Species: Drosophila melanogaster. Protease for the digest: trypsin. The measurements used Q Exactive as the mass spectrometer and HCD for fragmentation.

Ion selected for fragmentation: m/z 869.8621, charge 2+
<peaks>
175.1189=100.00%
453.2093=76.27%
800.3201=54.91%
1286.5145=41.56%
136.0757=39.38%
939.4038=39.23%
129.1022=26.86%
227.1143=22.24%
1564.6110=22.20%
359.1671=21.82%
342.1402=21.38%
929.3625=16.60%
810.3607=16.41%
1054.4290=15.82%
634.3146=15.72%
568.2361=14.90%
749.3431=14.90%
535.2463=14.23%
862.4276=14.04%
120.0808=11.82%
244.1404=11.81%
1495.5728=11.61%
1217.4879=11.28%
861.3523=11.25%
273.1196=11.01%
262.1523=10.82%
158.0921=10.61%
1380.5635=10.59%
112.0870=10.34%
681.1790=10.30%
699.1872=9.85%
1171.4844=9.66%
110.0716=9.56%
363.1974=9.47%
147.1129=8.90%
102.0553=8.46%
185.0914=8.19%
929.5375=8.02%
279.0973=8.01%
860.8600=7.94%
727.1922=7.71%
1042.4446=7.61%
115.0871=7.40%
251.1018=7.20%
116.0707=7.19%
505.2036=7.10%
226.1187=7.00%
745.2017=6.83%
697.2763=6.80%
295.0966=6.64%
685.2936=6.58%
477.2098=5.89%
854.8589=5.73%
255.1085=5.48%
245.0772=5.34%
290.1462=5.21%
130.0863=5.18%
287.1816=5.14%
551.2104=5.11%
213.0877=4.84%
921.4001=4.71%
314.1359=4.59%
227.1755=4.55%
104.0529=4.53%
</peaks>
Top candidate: SRDYYDELEDYDR (very strong)
Molecular formula: C74H103N19O30; Calculated mass: 1737.7118 Da; Precursor error: -1.3 ppm; Intensity explained: 72%; Bond coverage: 11 of 12; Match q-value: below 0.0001; Protein match: Pre-mRNA-splicing factor 38 (Prp38, Q7JVL3); Protein positions: 241-253; Protein's organism: Drosophila melanogaster; Precursor neutral mass: 1737.710 Da; Residues the ladder does not order: S1-R2
What each peak is: 175.12 [y1], 453.21 [y3], 800.32 [b6], 1286.51 [b10], 136.08 [Y immonium], 939.40 [y7], 227.11 [b2-17], 1564.61 [b12], 359.17 [b3], 342.14 [b3-17], 929.36 [b7], 810.36 [y6], 1054.43 [y8], 568.24 [y4], 244.14 [b2], 1495.57 [y11], 1217.49 [y9], 861.35 [parent-17^2], 273.12 [y2-17], 158.09 [y1-17], 1380.56 [y10], 112.09 [R-17 immonium], 1171.48 [b9], 102.06 [E immonium], 279.10 [int DY], 860.86 [parent-18^2], 1042.44 [b8], 251.10 [int DY-28], 505.20 [b4-17], 697.28 [y5], 685.29 [b5], 245.08 [int DE], 290.15 [y2], 551.21 [y4-17], 921.40 [y7-18]